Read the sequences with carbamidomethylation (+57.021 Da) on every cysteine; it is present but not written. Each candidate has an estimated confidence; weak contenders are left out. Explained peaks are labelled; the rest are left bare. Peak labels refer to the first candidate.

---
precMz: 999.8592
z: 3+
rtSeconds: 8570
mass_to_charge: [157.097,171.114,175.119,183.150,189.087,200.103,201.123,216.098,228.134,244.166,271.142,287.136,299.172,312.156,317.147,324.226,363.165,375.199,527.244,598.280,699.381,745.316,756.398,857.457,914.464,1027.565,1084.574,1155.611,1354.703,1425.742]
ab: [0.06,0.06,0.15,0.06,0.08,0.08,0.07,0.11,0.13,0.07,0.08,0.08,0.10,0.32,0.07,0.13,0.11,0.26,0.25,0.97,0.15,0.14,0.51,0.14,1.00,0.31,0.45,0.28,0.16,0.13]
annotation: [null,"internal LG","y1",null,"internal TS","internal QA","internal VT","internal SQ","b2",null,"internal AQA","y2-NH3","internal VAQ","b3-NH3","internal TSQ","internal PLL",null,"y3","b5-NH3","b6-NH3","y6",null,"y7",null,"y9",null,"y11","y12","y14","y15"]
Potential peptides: {"QVTSQAMPLLYLGAVAQAAGLGTGPQVAER": "90%"}
Mods: none
Elemental formula: C131H217N37O41S
Share of listed intensity explained: 86%
Bond coverage: 10 of 29
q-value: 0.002
Protein: PAN domain protein (SPO0133, Q5LWT4)
Position in protein: 1371-1400
Specificity: one end was not made by the enzyme

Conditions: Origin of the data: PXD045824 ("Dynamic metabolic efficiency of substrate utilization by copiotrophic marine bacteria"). Species listed for the study: Alteromonas macleodii and Ruegeria pomeroyi DSS-3. Experimental condition: strain: DSS-3; material: cells; medium: acetate. Proteins were proteolysed with trypsin. The data come from Orbitrap Fusion.